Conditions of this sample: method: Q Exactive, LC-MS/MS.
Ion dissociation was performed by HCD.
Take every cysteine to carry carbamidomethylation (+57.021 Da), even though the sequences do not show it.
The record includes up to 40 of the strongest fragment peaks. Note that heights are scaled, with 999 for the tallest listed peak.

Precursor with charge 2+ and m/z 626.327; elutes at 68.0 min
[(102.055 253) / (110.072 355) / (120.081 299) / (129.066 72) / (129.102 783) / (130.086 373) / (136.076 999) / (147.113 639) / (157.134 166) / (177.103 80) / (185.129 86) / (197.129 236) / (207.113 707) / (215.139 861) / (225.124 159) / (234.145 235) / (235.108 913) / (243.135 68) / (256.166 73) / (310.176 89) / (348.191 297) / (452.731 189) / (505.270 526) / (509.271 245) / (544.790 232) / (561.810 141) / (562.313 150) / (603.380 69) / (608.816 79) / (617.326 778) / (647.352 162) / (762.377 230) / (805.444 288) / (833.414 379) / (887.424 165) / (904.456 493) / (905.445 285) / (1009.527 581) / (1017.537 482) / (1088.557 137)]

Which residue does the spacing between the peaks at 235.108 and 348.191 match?
Gap: 113.083 | Match: leucine or isoleucine (L/I) | Residue mass: 113.084

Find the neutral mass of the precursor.
From (m/z − 1.00728) × 2 we get 1250.639 Da.

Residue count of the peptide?
Number of residues: 11.

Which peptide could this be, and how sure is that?
YALAADHTVYK [strong]

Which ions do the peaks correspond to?
- 110.072: H immonium
- 129.102: y1-H2O
- 130.086: y1-NH3
- 136.076: Y immonium
- 147.113: y1
- 157.134: AL-CO internal
- 185.129: AL internal
- 207.113: a2
- 235.108: b2
- 256.166: ALA internal
- 310.176: y2
- 348.191: b3
- 452.731: y8++
- 509.271: y9++
- 544.790: y10++
- 647.352: y5
- 762.377: y6
- 833.414: y7
- 887.424: y8-NH3
- 904.456: y8
- 1017.537: y9

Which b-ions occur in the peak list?
b2 and b3.

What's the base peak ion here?
Peak at m/z 136.076, assigned Y immonium: the immonium ion of tyrosine.